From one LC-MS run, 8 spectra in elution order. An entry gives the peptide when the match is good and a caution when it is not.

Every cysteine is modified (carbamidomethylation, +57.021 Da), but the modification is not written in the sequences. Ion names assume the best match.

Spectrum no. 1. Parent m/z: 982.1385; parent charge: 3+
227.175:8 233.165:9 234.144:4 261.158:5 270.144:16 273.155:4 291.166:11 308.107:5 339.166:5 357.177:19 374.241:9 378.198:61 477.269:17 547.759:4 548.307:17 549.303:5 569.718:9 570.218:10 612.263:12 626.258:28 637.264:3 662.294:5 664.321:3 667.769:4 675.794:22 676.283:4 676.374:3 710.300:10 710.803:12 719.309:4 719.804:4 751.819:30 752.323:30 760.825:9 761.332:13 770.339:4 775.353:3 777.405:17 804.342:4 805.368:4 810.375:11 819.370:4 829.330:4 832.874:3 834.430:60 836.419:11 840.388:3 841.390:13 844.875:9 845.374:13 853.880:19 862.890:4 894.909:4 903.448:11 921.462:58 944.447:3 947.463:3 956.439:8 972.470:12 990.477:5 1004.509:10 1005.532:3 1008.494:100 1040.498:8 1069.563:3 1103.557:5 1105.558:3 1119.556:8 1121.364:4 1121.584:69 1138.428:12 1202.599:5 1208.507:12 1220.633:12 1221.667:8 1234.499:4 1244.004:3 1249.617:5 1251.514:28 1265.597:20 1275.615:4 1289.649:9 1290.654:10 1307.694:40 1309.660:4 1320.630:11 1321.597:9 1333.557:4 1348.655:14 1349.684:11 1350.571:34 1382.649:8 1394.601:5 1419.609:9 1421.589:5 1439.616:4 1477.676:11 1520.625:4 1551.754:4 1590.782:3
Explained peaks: y2 234.14, y3 291.17, y4 378.20, y5 477.27, y6 548.31, y7 676.37, y8 777.41, y9 834.43, y10 921.46, y11 1008.49, y12 1121.58, y13 1220.63, y14 1307.69, b8 1138.43, b8^2+ 569.72, b9 1251.51, b9^2+ 626.26, b10 1350.57, b10^2+ 675.79, b11^2+ 719.31, b13^2+ 819.37, b14^2+ 862.89, y3-18 273.16, y10-18 903.45, y11-18 990.48, y12-18 1103.56, y14-18 1289.65, y14-17 1290.65, b9-17 1234.50, b10-17 1333.56, b11-18 1419.61, b11-18^2+ 710.30, b11-17^2+ 710.80, b12-18 1520.63, b12-18^2+ 760.83, b12-17^2+ 761.33, b13-18^2+ 810.38, b14-18^2+ 853.88, b23-17^2+ 1275.62, b8^2+ 13C 570.22, b11^2+ 13C 719.80
Shortlist:
#1 (+43.01)-FCKYEHDDIVSTVSVLSSGTQAVSGSK 0.80
#2 FCK(+43.01)YEHDDIVSTVSVLSSGTQAVSGSK 0.15
The peaks do not settle the modification site.

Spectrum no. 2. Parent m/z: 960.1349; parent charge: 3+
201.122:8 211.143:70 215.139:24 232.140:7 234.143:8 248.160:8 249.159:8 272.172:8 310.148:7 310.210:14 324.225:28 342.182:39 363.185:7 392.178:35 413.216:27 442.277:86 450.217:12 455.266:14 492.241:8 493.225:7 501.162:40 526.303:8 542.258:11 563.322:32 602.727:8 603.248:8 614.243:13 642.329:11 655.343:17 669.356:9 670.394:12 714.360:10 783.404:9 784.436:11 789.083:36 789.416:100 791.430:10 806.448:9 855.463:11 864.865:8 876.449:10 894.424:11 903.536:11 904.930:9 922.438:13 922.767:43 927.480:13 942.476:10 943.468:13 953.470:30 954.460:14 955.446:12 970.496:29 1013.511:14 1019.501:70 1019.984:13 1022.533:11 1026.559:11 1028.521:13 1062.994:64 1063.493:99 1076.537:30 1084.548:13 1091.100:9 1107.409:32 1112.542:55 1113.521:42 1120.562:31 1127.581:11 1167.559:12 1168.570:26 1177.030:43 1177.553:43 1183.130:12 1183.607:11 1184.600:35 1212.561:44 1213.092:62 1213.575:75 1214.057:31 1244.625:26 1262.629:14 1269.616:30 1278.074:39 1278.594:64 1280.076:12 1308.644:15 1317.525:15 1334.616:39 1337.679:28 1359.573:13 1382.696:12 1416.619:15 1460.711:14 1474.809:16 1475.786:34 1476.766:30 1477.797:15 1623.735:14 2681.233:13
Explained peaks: y3 363.19, y4 450.22, y14 1623.74, y19^2+ 1062.99, y20^2+ 1112.54, y21^2+ 1177.03, y22^2+ 1212.56, y23^2+ 1278.07, y24^2+ 1334.62, y25^3+ 922.44, b2 211.14, b3 324.23, b4 455.27, b5 526.30, b6 655.34, b9 970.50, y10-17 1113.52, prec-17^3+ 954.46, int PLM 342.18, int PLMAE 542.26, y19^2+ 13C 1063.49
Shortlist:
#1 LPLMAEVSETALYCGIRPSNPESSEK 0.90
Modifications: only the fixed ones
Molecular formula: C123H200N32O43S2
Monoisotopic mass: 2877.3888 Da
Intensity explained: 29%
Stretches of unproven order: S8-E9, T10-L12, Y13-E22, S24-K26

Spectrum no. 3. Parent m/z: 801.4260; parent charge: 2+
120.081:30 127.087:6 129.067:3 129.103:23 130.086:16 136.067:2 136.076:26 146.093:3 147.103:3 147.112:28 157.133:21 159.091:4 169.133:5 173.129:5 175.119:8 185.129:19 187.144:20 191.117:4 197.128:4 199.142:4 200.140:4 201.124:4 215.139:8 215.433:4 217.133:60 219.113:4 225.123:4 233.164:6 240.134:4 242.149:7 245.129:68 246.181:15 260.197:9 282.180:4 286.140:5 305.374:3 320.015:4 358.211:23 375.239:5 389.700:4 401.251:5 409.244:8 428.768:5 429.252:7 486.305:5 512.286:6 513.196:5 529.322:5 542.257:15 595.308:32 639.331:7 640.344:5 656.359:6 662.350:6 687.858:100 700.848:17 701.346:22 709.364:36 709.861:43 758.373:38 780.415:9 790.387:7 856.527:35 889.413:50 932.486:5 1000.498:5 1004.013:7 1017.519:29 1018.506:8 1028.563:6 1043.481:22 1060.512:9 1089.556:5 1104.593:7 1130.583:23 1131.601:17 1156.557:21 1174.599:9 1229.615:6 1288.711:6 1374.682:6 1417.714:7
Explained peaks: y1 147.11, y2 246.18, y3 409.24, y5 595.31, y6 758.37, y7 889.41, y8 1017.52, y9 1130.58, y10^2+ 639.33, y11^2+ 687.86, y1-17 130.09, a1 129.10, a2 200.14, int PFL 358.21, int APFL 429.25, int PFLK 486.31, int YGEY 513.20, int PFLKMY 780.42, imm. F 120.08, imm. Y 136.08
Shortlist:
#1 (+43.01)-LAPFLKMYGEYVK 0.70
#2 LAPFLK(+43.01)MYGEYVK 0.25
The peaks do not settle the modification site.

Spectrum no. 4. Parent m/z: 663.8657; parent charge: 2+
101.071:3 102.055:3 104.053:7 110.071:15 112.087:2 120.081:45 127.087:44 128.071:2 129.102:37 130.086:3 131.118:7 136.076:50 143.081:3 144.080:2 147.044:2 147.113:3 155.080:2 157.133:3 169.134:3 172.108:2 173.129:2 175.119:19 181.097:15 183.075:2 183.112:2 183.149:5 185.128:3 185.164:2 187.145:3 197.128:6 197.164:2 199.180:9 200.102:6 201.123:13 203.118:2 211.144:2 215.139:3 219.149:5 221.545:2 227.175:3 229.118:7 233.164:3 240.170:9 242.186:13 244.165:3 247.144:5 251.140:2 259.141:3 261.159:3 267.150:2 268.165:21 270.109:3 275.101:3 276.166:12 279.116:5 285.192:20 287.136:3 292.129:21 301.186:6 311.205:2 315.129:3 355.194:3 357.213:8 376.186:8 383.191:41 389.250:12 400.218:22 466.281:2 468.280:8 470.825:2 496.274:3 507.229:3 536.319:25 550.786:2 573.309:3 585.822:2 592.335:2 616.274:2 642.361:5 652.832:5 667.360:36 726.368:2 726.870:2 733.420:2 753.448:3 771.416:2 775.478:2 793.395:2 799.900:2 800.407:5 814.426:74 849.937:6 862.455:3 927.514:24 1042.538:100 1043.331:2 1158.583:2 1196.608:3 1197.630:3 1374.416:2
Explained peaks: y1 175.12, y2 276.17, y3 389.25, y4 536.32, y5 667.36, y6 814.43, y7 927.51, y8 1042.54, y9^2+ 585.82, b2 285.19, b3 400.22, y2-17 259.14, b2-17 268.17, b3-17 383.19, b4-17 496.27, b5-18 642.36, a1 129.10, int IT-28 187.15, int IT-18 197.13, int DI-28 201.12, int IT 215.14, int DI 229.12, int IF-28 233.16, int IF 261.16, int FM 279.12, int KDI 357.21, int DIF 376.19, int DIFM 507.23, imm. M 104.05, imm. R-17 112.09, imm. F 120.08
Shortlist:
#1 (+43.01)-LKDIFMFITR 0.99
Modifications: carbamylation on the N-terminus
Molecular formula: C62H99N15O15S
Monoisotopic mass: 1325.7166 Da
Intensity explained: 62%
Stretches of unproven order: none

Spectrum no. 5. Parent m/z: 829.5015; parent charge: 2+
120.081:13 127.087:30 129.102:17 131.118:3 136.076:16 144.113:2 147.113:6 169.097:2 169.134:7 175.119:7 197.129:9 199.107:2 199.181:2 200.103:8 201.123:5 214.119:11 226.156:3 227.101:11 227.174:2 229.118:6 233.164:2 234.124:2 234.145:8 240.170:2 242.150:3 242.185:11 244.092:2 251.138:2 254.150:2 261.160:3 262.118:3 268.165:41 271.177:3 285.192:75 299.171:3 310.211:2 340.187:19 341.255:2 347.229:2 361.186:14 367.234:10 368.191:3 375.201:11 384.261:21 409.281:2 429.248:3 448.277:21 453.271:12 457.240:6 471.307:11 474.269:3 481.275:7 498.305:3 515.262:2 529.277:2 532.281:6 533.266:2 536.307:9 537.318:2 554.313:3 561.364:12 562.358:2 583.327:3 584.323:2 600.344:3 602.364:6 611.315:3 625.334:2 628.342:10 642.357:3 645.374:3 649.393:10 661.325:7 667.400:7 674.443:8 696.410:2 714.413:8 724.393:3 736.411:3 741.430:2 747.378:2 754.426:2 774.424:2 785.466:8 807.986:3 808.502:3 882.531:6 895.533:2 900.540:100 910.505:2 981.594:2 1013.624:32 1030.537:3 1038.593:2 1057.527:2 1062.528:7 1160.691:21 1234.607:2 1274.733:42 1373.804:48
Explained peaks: y1 147.11, y2 234.15, y3 347.23, y4 448.28, y5 561.36, y6 674.44, y8 900.54, y9 1013.62, y10 1160.69, y11 1274.73, y12 1373.80, b2 285.19, b3 384.26, b4 498.31, b5 645.37, y8-18 882.53, b2-17 268.17, b3-17 367.23, b4-17 481.28, b5-17 628.34, b6-17 741.43, a1 129.10, int PE-28 199.11, int II-28 199.18, int LS 201.12, int VN 214.12, int PE 227.10, int II 227.17, int FL-28 233.16, int NF-28 234.12, int FL 261.16, int NF 262.12, int LPE 340.19, int VNF 361.19, int NFL 375.20, int LPEI 453.27, int VNFL 474.27, int PEIITL 667.40, imm. F 120.08
Shortlist:
#1 (+43.01)-LKVNFLPEIITLSK 0.95
Modifications: carbamylation on the N-terminus
Molecular formula: C78H132N18O21
Monoisotopic mass: 1656.9814 Da
Intensity explained: 69%
Stretches of unproven order: L1-K2, P7-E8

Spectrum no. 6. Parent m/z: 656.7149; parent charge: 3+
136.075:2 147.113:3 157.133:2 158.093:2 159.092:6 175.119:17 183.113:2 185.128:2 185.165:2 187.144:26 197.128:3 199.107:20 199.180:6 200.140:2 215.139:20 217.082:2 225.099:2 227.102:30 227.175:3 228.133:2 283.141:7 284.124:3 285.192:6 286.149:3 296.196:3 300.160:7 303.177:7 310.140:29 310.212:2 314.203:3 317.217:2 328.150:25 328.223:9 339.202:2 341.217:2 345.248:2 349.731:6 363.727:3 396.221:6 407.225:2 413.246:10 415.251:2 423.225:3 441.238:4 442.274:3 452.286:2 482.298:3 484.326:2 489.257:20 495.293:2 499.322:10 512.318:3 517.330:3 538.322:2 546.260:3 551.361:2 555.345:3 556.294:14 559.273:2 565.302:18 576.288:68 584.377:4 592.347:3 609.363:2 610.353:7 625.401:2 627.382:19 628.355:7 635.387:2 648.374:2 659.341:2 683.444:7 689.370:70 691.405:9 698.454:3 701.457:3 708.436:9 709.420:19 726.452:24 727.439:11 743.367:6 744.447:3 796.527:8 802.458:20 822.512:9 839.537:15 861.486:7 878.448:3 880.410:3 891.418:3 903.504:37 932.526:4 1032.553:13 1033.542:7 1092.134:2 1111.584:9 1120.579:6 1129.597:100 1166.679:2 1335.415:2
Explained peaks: y1 175.12, y2 303.18, y3 489.26, y4 576.29, y5 689.37, y6 802.46, y7 903.50, y8 1032.55, y9 1129.60, y9^2+ 565.30, b2 215.14, b3 328.22, b4 499.32, b5 627.38, b6 726.45, b6^2+ 363.73, b7 839.54, b10 1166.68, y1-17 158.09, y2-17 286.15, y9-18 1111.58, y9-18^2+ 556.29, b2-18 197.13, b3-18 310.21, b4-17 482.30, b5-17 610.35, b6-18 708.44, b6-17 709.42, b7-17 822.51, a2 187.14, a6 698.45, int PE-28 199.11, int LL-28 199.18, int QV-28 200.14, int PE 227.10, int LL 227.18, int QV 228.13, int LK(+43.01) 285.19, int PET-18 310.14, int PET 328.15, int QVI 341.22, int LK(+43.01)QV 512.32, imm. W 159.09
Shortlist:
#1 TLLK(+43.01)QVIPETLLSWQR 0.90
#2 (+43.01)-TLLKQVIPETLLSWQR 0.10
The peaks do not settle the modification site.
Modifications: carbamylation on K4
Molecular formula: C90H150N24O25
Monoisotopic mass: 1967.1204 Da
Intensity explained: 77%
Stretches of unproven order: T1-L2

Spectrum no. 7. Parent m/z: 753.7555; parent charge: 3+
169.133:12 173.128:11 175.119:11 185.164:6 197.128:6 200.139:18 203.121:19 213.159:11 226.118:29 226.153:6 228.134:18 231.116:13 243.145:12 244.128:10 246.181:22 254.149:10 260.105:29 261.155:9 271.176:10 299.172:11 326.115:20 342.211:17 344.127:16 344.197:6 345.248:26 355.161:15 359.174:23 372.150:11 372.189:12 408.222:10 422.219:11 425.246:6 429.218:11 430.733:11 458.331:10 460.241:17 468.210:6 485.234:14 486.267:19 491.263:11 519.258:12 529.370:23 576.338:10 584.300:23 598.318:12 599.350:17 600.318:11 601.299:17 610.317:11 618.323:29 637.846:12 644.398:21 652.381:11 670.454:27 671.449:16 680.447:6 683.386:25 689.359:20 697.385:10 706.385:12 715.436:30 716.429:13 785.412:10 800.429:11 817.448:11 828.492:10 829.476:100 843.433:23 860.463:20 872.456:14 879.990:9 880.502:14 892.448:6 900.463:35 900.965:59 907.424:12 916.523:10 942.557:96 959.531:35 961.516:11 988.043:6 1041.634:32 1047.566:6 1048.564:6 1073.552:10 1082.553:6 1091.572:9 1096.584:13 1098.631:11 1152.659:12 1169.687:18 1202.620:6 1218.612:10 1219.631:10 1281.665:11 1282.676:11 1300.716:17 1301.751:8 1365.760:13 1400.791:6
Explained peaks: y2 246.18, y3 345.25, y3^2+ 173.13, y4 458.33, y5 529.37, y6 644.40, y7 715.44, y8 829.48, y9 942.56, y10 1041.63, y11 1169.69, y12 1300.72, b2 244.13, b3 372.19, b4 519.26, b5 618.32, b6 689.36, b7 860.46, b7^2+ 430.73, b8 959.53, b10 1218.61, y11-17 1152.66, y11-18^2+ 576.34, b2-18 226.12, b3-17 355.16, b5-18 600.32, b5-17 601.30, b7-17 843.43, b7-17^2+ 422.22, b9-17 1073.55, b16-18^2+ 892.45, b19-17^2+ 1048.56, a3 344.20, a4 491.26, int VL-28 185.16, int QV-28 200.14, int VM-28 203.12, int VL 213.16, int QV 228.13, int VM 231.12, int AK(+43.01) 243.15, int MQ 260.11, int K(+43.01)V 271.18, int LNA 299.17, int VAK(+43.01) 342.21, int VMQ 359.17, int NADA 372.15
Shortlist:
#1 DKQFVAK(+43.01)VMQVLNADAIVVK 0.99
Modifications: carbamylation on K7
Molecular formula: C101H171N27O29S
Monoisotopic mass: 2258.2457 Da
Intensity explained: 57%
Stretches of unproven order: D1-K2, V19-K20

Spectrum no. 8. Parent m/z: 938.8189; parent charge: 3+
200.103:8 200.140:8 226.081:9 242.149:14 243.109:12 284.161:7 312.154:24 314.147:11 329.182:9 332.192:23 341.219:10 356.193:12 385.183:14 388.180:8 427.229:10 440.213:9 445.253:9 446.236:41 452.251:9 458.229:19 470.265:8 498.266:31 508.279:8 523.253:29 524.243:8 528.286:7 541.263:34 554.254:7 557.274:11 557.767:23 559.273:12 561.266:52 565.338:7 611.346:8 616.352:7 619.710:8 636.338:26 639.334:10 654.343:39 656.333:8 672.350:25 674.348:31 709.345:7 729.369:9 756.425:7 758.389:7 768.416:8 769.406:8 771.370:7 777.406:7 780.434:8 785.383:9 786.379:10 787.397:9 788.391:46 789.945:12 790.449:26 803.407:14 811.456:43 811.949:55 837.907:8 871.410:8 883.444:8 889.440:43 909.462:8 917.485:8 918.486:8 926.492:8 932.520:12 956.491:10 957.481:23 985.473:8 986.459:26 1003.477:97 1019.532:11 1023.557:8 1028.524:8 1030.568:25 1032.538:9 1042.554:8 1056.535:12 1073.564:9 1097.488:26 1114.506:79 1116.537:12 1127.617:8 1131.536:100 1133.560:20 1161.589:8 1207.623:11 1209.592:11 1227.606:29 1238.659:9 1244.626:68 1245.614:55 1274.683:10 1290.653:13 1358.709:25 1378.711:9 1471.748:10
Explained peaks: y3 332.19, y4 446.24, y5 561.27, y6 674.35, y7 788.39, y8 889.44, y9 1003.48, y10 1131.54, y11 1244.63, y13 1471.75, b4 458.23, b5 559.27, b6 672.35, b7 803.41, b9 1073.56, b13^2+ 729.37, b20^2+ 1127.62, y6-18 656.33, y7-17 771.37, y8-18 871.41, y9-18 985.47, y9-17 986.46, y10-17 1114.51, y10-18^2+ 557.27, y10-17^2+ 557.77, y11-17 1227.61, b3-18 312.15, b4-18 440.21, b5-18 541.26, b6-18 654.34, b7-18 785.38, b7-17 786.38, b8-18 956.49, b8-17 957.48, b9-17 1056.54, b9-18^2+ 528.29, b14-17^2+ 777.41, int AQ 200.10, int LQ 242.15, int QN 243.11, int AQN 314.15, int SLQ 329.18, int NLI 341.22, int QNL 356.19, int AAQN 385.18, int AQNL 427.23
Shortlist:
#1 ESLQTLMK(+43.01)VAAQNLIQNTNIDNGQK 0.99
Modifications: carbamylation on K8
Molecular formula: C117H200N36O42S
Monoisotopic mass: 2813.4342 Da
Intensity explained: 60%
Stretches of unproven order: E1-Q4, K8-V9, A10-Q12, G23-K25

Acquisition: The sample derives from Homo sapiens. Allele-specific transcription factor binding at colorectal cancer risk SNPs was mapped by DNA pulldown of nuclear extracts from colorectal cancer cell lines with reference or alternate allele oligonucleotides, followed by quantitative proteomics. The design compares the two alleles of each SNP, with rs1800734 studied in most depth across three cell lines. Experimental condition: strain: LoVo. Protein digestion was performed with trypsin. Fragmentation type: HCD.